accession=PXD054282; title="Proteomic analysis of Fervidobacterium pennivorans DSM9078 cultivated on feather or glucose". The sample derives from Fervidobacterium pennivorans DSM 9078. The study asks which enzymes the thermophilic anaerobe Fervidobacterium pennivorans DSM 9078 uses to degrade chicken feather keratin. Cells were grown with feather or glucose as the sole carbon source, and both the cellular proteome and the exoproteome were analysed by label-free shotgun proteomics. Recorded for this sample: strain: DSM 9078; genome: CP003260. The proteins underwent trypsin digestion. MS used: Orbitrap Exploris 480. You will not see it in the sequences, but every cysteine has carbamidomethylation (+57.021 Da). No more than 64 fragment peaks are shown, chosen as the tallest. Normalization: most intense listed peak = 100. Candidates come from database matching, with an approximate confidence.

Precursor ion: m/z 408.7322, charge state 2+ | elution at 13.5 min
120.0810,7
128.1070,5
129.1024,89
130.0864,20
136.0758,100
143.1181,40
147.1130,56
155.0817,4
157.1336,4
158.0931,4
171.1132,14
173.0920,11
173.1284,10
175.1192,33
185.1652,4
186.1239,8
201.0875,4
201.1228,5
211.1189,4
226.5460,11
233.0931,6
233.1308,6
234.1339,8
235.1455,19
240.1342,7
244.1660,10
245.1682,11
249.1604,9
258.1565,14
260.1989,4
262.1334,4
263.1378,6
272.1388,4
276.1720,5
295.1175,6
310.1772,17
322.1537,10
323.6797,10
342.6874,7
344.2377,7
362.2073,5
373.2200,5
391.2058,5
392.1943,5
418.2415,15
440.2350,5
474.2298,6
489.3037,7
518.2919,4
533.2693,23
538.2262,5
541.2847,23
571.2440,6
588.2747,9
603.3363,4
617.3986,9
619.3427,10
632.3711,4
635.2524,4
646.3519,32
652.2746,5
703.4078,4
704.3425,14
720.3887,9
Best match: AVIDKDR
Estimated probability: 98%
Matched intensity: 21%; Bonds covered: 4 of 6; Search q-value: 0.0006; From protein: Carbamate kinase (Ferpe_2062, H9UF15); Protein's organism: Fervidobacterium pennivorans; Cleavage: one end was not made by the enzyme
Peak assignments: a2 143.1181; y1-NH3 158.0931; b2 171.1132; y1 175.1192; y2-H2O 272.1388; y5++ 323.6797; y3 418.2415; y4 533.2693; y5 646.3519